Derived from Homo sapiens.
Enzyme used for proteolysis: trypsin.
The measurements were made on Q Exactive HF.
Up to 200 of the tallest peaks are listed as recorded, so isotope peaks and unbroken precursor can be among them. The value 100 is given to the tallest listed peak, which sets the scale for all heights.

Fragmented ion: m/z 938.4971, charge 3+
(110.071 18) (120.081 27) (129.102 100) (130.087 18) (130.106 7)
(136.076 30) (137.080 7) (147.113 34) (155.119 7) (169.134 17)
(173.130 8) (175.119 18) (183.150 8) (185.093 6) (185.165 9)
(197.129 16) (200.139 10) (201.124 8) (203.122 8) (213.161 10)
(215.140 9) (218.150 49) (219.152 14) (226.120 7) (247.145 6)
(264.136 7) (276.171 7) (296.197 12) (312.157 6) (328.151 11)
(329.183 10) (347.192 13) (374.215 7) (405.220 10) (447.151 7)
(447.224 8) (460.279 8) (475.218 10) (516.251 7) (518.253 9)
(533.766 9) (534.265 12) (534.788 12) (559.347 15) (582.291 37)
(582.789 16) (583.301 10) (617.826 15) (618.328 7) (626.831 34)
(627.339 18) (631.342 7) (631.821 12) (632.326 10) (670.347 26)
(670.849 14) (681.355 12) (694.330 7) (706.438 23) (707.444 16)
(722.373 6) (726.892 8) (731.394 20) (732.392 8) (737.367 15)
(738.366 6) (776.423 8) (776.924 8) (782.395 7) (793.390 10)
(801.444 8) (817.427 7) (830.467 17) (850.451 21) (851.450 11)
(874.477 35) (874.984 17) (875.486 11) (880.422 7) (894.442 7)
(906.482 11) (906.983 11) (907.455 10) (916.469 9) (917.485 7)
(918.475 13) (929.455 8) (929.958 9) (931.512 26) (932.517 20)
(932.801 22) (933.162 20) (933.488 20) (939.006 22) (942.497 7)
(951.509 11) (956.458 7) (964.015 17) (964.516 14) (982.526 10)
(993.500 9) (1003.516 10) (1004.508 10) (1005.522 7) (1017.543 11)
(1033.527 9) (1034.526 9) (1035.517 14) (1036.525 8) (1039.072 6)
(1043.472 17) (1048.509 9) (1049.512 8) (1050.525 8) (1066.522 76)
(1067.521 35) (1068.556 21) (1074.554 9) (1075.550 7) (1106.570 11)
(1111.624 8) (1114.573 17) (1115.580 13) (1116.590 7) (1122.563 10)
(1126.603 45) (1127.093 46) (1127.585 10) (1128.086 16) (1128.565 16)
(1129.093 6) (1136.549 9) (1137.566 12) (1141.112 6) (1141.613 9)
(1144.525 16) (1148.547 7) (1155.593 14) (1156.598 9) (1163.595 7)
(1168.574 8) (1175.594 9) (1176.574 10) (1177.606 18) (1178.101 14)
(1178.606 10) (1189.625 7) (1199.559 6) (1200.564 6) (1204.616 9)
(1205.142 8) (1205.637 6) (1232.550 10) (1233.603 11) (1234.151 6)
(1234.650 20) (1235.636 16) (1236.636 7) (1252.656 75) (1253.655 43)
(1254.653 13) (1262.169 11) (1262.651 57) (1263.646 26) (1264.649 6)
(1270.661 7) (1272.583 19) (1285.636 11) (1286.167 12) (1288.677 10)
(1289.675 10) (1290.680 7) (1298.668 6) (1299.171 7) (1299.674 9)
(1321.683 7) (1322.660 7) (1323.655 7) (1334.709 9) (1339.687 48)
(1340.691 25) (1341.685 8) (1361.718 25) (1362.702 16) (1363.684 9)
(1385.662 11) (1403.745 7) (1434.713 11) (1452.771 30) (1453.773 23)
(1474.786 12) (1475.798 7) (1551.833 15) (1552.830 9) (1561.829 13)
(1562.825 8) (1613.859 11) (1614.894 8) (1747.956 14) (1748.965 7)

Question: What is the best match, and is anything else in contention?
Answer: KFEQGFITDPVVLSPSHTVGDVLEAK
Posterior probability: 99%

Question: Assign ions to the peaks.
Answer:
| m/z | ion |
|---|---|
| 110.071 | immonium H |
| 120.081 | immonium F |
| 129.102 | y1-H2O |
| 130.087 | y1-NH3 |
| 130.106 | y1-H2O M+1 |
| 147.113 | y1 |
| 169.134 | internal-PV-CO |
| 185.093 | internal-SP |
| 185.165 | internal-VL-CO |
| 197.129 | internal-PV |
| 200.139 | y2-H2O |
| 201.124 | y2-NH3 |
| 213.161 | internal-VL |
| 215.140 | internal-IT |
| 218.150 | y2 |
| 219.152 | y2 M+1 |
| 276.171 | b2 |
| 296.197 | internal-PVV |
| 312.157 | internal-DPV |
| 329.183 | y3-H2O |
| 347.192 | y3 |
| 405.220 | b3 |
| 460.279 | y4 |
| 516.251 | b4-NH3 |
| 533.766 | b9^2+ |
| 534.788 | y10^2+ |
| 559.347 | y5 |
| 582.291 | b10^2+ |
| 582.789 | b10^2+ M+1 |
| 617.826 | y12-H2O^2+ |
| 618.328 | y12-H2O^2+ M+1 |
| 626.831 | y12^2+ |
| 627.339 | y12^2+ M+1 |
| 631.821 | b11^2+ |
| 632.326 | b11^2+ M+1 |
| 670.347 | y13^2+ |
| 670.849 | y13^2+ M+1 |
| 681.355 | b12^2+ |
| 726.892 | y14^2+ |
| 731.394 | y7 |
| 732.392 | y7 M+1 |
| 737.367 | b6 |
| 738.366 | b6 M+1 |
| 776.423 | y15^2+ |
| 776.924 | y15^2+ M+1 |
| 830.467 | y8 |
| 850.451 | b7 |
| 851.450 | b7 M+1 |
| 874.477 | y17^2+ |
| 874.984 | y17^2+ M+1 |
| 875.486 | y17^2+ M+2 |
| 931.512 | y9 |
| 932.517 | y9 M+1 |
| 951.509 | b8 |
| 982.526 | y19^2+ |
| 1033.527 | b19-NH3^2+ |
| 1039.072 | y20^2+ |
| 1048.509 | b9-H2O |
| 1049.512 | b9-H2O M+1 |
| 1066.522 | b9 |
| 1067.521 | b9 M+1 |
| 1068.556 | y10 |
| 1141.112 | y22^2+ |
| 1141.613 | y22^2+ M+1 |
| 1155.593 | y11 |
| 1156.598 | y11 M+1 |
| 1163.595 | b10 |
| 1177.606 | b22^2+ |
| 1178.101 | b22^2+ M+1 |
| 1178.606 | b22^2+ M+2 |
| 1205.142 | y23^2+ |
| 1205.637 | y23^2+ M+1 |
| 1234.151 | b23^2+ |
| 1234.650 | y12-H2O |
| 1235.636 | y12-NH3 |
| 1236.636 | y12-NH3 M+1 |
| 1252.656 | y12 |
| 1253.655 | y12 M+1 |
| 1254.653 | y12 M+2 |
| 1262.651 | b11 |
| 1263.646 | b11 M+1 |
| 1264.649 | b11 M+2 |
| 1289.675 | b24-H2O^2+ |
| 1298.668 | b24^2+ |
| 1299.171 | b24^2+ M+1 |
| 1299.674 | b24^2+ M+2 |
| 1321.683 | y13-H2O |
| 1322.660 | y13-NH3 |
| 1323.655 | y13-NH3 M+1 |
| 1339.687 | y13 |
| 1340.691 | y13 M+1 |
| 1341.685 | y13 M+2 |
| 1361.718 | b12 |
| 1452.771 | y14 |
| 1453.773 | y14 M+1 |
| 1474.786 | b13 |
| 1475.798 | b13 M+1 |
| 1551.833 | y15 |
| 1552.830 | y15 M+1 |
| 1561.829 | b14 |
| 1562.825 | b14 M+1 |
| 1747.956 | y17 |
| 1748.965 | y17 M+1 |

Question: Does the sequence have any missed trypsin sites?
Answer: After K1; 1 in total.

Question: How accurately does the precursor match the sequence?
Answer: Error +1.7 ppm vs. calculated m/z 938.4955.

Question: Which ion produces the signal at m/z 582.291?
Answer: m/z: 582.291 | Ion: b10^2+ | Description: the first 10 residues (KFEQGFITDP), charge 2+

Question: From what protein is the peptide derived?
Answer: Inosine-5'-monophosphate dehydrogenase 1 (IMPDH1, P20839), residues 109 to 134.